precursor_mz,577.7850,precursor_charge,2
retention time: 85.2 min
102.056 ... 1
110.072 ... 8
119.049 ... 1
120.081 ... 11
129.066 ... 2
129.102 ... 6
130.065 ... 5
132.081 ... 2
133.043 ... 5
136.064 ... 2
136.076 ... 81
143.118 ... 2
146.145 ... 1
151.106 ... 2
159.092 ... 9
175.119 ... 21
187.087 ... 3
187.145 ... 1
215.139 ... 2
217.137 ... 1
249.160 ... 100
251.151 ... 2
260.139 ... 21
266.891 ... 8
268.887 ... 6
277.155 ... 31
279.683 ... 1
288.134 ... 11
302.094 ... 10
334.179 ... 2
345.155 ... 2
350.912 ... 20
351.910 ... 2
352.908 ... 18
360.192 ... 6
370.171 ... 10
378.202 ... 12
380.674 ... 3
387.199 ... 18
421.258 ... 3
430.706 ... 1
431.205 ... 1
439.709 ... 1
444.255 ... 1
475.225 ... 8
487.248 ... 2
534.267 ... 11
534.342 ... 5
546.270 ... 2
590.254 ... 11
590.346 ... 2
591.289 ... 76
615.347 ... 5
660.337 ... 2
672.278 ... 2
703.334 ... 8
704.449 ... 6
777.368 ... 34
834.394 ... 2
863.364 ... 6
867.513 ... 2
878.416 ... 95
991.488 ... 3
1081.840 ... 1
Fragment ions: 175.119 (y1 +R), 387.199 (y3 +PD), 534.267 (y4 +F), 591.289 (y5 +G), 777.368 (y6 +W), 878.416 (y7 +T), 439.709 (y7++), 277.155 (b2 +YI), 378.202 (b3 +T), 370.171 (y3-NH3), 380.674 (y6-NH3++), 430.706 (y7-H2O++), 487.248 (y8-H2O++), 360.192 (b3-H2O), 546.270 (b4-H2O), 249.160 (a2), 187.145 (IT-CO internal), 215.139 (IT internal), 260.139 (TW-CO internal), 288.134 (TW internal), 345.155 (TWG internal), 120.081 (imm. F), 136.076 (imm. Y), 159.092 (imm. W), 431.205 (y7-H2O++ isotope)
Peptide: YITWGFPDR
Conf.: firm, 99%
PTMs: none; Monoisotopic mass: 1153.5556 Da; Error: -0.2 ppm; Explained intensity: 76%; Bonds covered: 6 of 8; Stretches of unproven order: Y1-I2, P7-D8
Probably mixed in: HLVALLGYC[Carbamidomethyl]LDGNER (3+), giving 251.151 (b2), 421.258 (b4), 475.225 (y4), 534.342 (b5), 590.254 (y5), 703.334 (y6), 704.449 (b7), 863.364 (y7), 867.513 (b8)

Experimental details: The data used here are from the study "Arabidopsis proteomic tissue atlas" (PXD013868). The biological material was derived from Arabidopsis thaliana. Tissues homogenized, trypsin digested; full proteome fractionated by hydrophilic strong anion exchange (24 fractions), phosphopeptides IMAC-enriched and basic RP fractionated; native SEC (Superose 6, 80 fractions); DDA on Q Exactive HF. Digested with trypsin. Run on Q Exactive HF, fragmented with HCD.